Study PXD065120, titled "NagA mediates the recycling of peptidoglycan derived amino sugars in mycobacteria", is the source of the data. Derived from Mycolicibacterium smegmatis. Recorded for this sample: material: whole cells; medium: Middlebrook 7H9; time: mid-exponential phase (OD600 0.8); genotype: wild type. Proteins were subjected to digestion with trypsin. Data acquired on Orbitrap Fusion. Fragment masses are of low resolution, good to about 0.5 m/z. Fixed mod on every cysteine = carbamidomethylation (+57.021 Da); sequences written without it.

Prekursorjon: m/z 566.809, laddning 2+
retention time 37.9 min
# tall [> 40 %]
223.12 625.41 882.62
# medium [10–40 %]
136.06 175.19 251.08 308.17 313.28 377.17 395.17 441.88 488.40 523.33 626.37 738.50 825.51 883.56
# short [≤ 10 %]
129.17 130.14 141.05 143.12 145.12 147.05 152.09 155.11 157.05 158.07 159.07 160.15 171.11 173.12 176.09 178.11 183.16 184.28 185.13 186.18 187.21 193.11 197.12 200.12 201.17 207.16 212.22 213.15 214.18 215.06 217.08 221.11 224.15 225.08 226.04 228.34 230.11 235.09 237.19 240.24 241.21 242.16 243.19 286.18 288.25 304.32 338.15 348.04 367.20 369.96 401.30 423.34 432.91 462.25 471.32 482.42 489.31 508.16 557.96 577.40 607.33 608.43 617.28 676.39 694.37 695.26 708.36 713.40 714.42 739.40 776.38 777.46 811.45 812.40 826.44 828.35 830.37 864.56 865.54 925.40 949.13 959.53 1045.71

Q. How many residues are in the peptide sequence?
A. 10 amino acid residues.

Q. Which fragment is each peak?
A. 175.19 -> y1, 288.25 -> y2, 401.30 -> y3, 488.40 -> y4, 625.41 -> y5, 313.28 -> y5^2, 738.50 -> y6, 825.51 -> y7, 882.62 -> y8, 441.88 -> y8^2, 523.33 -> y9^2, 251.08 -> b2, 308.17 -> b3, 395.17 -> b4, 471.32 -> y4-NH3, 607.33 -> y5-H2O, 864.56 -> y8-H2O, 865.54 -> y8-NH3, 432.91 -> y8-H2O^2, 377.17 -> b4-H2O, 714.42 -> b7-H2O, 223.12 -> a2, 367.20 -> a4, 557.96 -> precursor-H2O^2, 136.06 -> imm. Y, 489.31 -> y4+i, 626.37 -> y5+i, 739.40 -> y6+i, 826.44 -> y7+i, 883.56 -> y8+i

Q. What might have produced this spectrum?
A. SYGSIHSLLR [0.99]